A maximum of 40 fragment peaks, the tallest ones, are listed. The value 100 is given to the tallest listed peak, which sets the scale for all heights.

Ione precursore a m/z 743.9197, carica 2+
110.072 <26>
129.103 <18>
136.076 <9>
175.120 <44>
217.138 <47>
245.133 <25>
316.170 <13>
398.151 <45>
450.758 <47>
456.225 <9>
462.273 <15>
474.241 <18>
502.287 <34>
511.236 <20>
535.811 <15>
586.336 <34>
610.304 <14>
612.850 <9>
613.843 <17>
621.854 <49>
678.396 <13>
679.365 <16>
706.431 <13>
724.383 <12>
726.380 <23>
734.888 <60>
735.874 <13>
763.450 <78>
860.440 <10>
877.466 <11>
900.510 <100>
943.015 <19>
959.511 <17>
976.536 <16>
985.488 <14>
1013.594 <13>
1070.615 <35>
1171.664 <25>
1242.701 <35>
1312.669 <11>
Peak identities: y1 +R (175.120), y6 (706.431), y7 +G (763.450), y8 +H (900.510), y8^2 (450.758), y9 +I (1013.594), y10 +G (1070.615), y10^2 (535.811), y11 +T (1171.664), y11^2 (586.336), y12 +A (1242.701), y12^2 (621.854), y13^2 +I (678.396), b2 +MI (245.133), b3 +A (316.170), b5 +TG (474.241), b7 +IH (724.383), y12-H2O^2 (612.850), b5-H2O (456.225), a2 (217.138), imm(H) (110.072), imm(Y) (136.076)
Putative peptide: MIATGIHGGVIYVR
Posterior probability: 99%
Could also be: nothing close
Modified residues: none
Chemical formula: C67H111N19O17S
Calculated monoisotopic mass: 1485.8126 Da
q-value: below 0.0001
Residues whose order the peaks leave open: G9-V13
Further peaks fit a co-eluting peptide: EMHIVFLDNGRR, charge 2, m/z 743.89; its peaks: b3 (398.151), y4 (502.287), b4 (511.236), b5 (610.304), y7 (877.466), y8 (976.536), b8 (985.488)

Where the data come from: The study's record names Nitratidesulfovibrio vulgaris str. Hildenborough and Methanococcus maripaludis S2. Experimental condition: material: whole cells; medium: CCMA medium, anaerobic, 37 °C; time: stationary phase. Digest: trypsin. Precursors were fragmented using HCD; instrument: Orbitrap Exploris 480.